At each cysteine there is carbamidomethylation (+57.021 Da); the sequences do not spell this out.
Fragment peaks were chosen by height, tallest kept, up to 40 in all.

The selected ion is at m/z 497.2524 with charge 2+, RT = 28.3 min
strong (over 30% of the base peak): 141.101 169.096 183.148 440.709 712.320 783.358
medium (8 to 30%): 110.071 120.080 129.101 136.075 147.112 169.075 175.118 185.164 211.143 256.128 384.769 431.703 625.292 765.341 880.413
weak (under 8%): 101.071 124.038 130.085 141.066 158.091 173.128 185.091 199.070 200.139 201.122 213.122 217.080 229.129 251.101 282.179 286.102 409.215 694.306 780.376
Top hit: LPASESYAR
Estimated confidence: almost certain, 99%
Could also be: none close
PTMs: none | Elemental formula: C43H68N12O15 | Monoisotopic mass: 992.4927 Da | Intensity explained: 81% | Measured neutral mass: 992.490 Da | Residues the ladder does not order: E5-S6, Y7-A8
Explained peaks: 136.075 [imm(Y)], 141.101 [PA-CO internal], 158.091 [y1-NH3], 169.096 [PA internal], 175.118 [y1], 183.148 [a2], 199.070 [SE-H2O internal], 211.143 [b2], 217.080 [SE internal], 229.129 [y2-NH3], 251.101 [SY internal], 256.128 [PAS internal], 282.179 [b3], 409.215 [y3], 431.703 [y8-H2O^2], 440.709 [y8^2], 625.292 [y5], 694.306 [y6-H2O], 712.320 [y6], 765.341 [y7-H2O], 783.358 [y7], 880.413 [y8]

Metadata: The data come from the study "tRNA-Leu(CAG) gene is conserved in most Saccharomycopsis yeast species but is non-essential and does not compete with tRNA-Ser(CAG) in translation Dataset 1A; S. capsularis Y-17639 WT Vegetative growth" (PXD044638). Organism: Saccharomycopsis capsularis. Experimental condition: strain: NRRL Y-17639; genotype: wild type; material: cells; medium: YPD agar; time: vegetative growth, 3 days. Protease used: trypsin. Note that the data were acquired on Q Exactive with HCD fragmentation.